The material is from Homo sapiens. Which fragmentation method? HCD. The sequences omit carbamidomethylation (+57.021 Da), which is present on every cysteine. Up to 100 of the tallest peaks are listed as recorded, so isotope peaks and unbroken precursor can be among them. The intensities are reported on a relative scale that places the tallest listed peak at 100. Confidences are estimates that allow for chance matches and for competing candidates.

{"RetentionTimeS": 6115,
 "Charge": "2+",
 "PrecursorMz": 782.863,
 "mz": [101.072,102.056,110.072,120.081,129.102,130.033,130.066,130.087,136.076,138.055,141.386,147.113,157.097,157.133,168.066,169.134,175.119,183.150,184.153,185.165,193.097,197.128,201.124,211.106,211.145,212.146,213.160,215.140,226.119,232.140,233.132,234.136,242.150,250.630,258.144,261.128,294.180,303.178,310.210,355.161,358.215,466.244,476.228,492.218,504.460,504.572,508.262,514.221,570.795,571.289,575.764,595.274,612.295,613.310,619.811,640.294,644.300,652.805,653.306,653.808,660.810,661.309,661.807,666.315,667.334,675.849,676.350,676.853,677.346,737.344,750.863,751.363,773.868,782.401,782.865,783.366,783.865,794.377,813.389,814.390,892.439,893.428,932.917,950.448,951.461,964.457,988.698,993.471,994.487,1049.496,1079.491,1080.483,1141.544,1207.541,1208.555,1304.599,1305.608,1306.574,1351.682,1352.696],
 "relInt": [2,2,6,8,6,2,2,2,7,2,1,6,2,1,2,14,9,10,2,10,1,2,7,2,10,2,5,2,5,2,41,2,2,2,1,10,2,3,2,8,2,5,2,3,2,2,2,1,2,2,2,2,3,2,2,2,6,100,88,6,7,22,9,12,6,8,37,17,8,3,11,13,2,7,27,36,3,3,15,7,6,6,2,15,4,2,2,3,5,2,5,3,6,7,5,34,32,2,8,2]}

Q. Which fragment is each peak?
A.
102.056  imm E
110.072  imm H
120.081  imm F
136.076  imm Y
175.119  y1
183.150  int. LP-CO
184.153  int. LP-CO 13C
197.128  b2-CH4SO
211.145  int. LP
226.119  int. PGA
232.140  y2
233.132  a2
234.136  a2 13C
261.128  b2
294.180  b3-CH4SO
303.178  y3
355.161  int. PGAE
466.244  y4
492.218  int. PGAEH
575.764  y10++
595.274  y5
644.300  y12-NH3++
652.805  y12++
653.306  y12++ 13C
653.808  y12++ 13C2
666.315  y6
750.863  precursor-CH4SO++
751.363  precursor-CH4SO++ 13C
773.868  precursor-H2O++
782.865  precursor++
783.366  precursor++ 13C
783.865  precursor++ 13C2
813.389  y7
814.390  y7 13C
950.448  y8
1079.491  y9
1207.541  y11
1304.599  y12
1305.608  y12 13C

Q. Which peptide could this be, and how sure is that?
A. {"M[+15.9949]LPGAEHFAEYAGR": "confident, 99%"}

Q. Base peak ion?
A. m/z 652.805 is due to y12++, that is, the last 12 residues (PGAEHFAEYAGR), charge 2+.

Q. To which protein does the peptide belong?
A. 3-mercaptopyruvate sulfurtransferase (MPST, P25325), residues 75 to 88.

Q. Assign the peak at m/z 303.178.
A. m/z 303.178: y3, the last 3 residues (AGR), charge 1+.